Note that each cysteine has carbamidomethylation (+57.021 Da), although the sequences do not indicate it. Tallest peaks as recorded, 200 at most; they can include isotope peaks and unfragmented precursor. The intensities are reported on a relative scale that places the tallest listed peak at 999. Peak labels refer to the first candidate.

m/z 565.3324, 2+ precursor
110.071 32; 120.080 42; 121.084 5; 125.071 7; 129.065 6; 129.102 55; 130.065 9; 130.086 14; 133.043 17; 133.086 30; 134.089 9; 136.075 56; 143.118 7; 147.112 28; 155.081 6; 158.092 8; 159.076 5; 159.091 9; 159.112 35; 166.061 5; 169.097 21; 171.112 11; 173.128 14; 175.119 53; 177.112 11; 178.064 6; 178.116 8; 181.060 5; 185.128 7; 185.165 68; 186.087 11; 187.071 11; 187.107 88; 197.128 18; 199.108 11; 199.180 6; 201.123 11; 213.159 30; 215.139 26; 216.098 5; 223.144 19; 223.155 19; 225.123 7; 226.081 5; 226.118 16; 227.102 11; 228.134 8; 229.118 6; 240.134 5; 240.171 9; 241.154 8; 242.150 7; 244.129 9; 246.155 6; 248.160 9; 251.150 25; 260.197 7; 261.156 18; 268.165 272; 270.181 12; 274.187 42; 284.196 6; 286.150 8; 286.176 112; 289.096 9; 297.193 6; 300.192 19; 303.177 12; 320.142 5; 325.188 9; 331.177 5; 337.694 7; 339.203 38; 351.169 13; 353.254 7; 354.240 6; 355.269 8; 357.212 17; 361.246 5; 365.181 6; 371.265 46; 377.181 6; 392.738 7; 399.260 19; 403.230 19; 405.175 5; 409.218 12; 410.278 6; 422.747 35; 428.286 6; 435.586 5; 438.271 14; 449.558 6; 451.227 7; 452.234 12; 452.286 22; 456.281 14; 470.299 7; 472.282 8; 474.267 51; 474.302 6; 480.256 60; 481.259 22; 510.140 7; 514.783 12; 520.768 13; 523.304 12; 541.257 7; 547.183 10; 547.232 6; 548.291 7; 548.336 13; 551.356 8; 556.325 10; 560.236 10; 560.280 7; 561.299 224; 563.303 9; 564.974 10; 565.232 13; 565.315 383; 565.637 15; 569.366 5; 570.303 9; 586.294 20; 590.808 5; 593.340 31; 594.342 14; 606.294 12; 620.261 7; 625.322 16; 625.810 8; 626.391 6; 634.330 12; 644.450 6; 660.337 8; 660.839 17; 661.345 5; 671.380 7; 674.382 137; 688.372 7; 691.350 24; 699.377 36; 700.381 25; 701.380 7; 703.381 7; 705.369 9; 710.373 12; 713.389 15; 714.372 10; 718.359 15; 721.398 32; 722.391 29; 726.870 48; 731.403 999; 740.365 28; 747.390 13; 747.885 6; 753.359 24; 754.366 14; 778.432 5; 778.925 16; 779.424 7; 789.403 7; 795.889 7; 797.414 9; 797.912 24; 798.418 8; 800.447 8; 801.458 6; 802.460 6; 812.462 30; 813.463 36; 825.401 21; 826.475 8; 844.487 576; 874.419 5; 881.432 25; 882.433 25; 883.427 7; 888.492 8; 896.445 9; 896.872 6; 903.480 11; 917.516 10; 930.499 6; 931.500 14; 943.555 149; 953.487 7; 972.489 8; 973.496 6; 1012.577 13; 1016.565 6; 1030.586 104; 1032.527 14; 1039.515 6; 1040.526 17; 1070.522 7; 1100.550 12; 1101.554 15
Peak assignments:
- 143.118: int IG-CO
- 158.092: y_1-NH3
- 159.076: int SA
- 159.112: a_2
- 169.097: b_2-H2O
- 171.112: int IG
- 175.119: y_1
- 185.165: int VI-CO
- 187.107: b_2
- 213.159: int VI
- 229.118: int EV
- 268.165: b_3-H2O
- 270.181: int VIG
- 274.187: y_2
- 284.196: int IGL
- 286.176: b_3
- 300.192: int SVI
- 337.694: y_6^2+
- 357.212: int SVIG
- 371.265: a_4
- 399.260: b_4
- 403.230: y_3
- 422.747: y_8^2+
- 428.286: a_5
- 438.271: b_5-H2O
- 456.281: b_5
- 472.282: y_9^2+
- 474.267: y_4
- 551.356: b_6-H2O
- 556.325: precursor-H2O^2+
- 561.299: y_5
- 569.366: b_6
- 674.382: y_6
- 713.389: y_7-H2O
- 714.372: y_7-NH3
- 731.403: y_7
- 826.475: y_8-H2O
- 844.487: y_8
- 943.555: y_9
- 1012.577: y_10-H2O
- 1030.586: y_10
Putative peptide: VSVIGLSAEVR 0.99
Modifications: none
Formula: C49H88N14O16
Calculated monoisotopic mass: 1128.6503 Da
Precursor error: -0.0 ppm
Matched intensity: 57%
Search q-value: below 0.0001
Likely co-fragmented peptide: VTNRDIICQIAYAR, 3+, precursor 564.97. Ions: b_2 201.123, y_2 246.155, y_3 409.218, y_4 480.256, b_5 586.294, y_5 593.340, b_6 699.377, y_6 721.398, b_7 812.462, y_7 881.432, b_8 972.489, b_9 1100.550

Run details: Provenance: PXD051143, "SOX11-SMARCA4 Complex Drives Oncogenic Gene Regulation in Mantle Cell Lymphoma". Sample from Homo sapiens. The sample: strain: JVM2; material: nuclear protein extract; genotype: BioID2-SOX11 fusion; treatment: doxycycline 0.1 ug/mL and biotin 50 uM; time: 24 h; extract: streptavidin pull-down of biotinylated proteins. For digestion, trypsin was used. Data were collected with HCD fragmentation on Orbitrap Fusion Lumos.